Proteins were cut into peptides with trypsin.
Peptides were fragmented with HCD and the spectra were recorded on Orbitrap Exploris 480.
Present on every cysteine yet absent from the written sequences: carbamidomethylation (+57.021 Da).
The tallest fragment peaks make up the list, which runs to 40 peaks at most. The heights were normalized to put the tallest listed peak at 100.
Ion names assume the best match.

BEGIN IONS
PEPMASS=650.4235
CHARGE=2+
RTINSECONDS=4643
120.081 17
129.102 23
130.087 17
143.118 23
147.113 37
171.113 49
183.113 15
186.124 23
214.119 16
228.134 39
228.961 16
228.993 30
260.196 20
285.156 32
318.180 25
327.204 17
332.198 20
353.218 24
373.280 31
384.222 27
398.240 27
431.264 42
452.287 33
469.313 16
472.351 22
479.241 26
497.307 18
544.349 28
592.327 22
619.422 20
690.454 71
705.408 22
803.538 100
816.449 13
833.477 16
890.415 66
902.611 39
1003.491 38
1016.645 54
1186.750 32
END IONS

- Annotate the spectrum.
  147.113 (y1 +K); 260.196 (y2 +I); 373.280 (y3 +L); 472.351 (y4 +V); 619.422 (y5 +F); 690.454 (y6 +A); 803.538 (y7 +L); 902.611 (y8 +V); 1016.645 (y9 +N); 1186.750 (y11 +GL); 171.113 (b2 +IG); 398.240 (b4 +LN); 497.307 (b5 +V); 129.102 (y1-H2O); 130.087 (y1-NH3); 143.118 (a2); 469.313 (a5); 186.124 (NV-CO internal); 214.119 (NV internal); 228.134 (LN internal); 285.156 (GLN internal); 318.180 (AFV internal); 327.204 (LNV internal); 332.198 (LAF internal); 384.222 (GLNV internal); 431.264 (VLAF internal); 120.081 (imm. F)

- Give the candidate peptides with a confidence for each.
  IGLNVLAFVLIK (99%)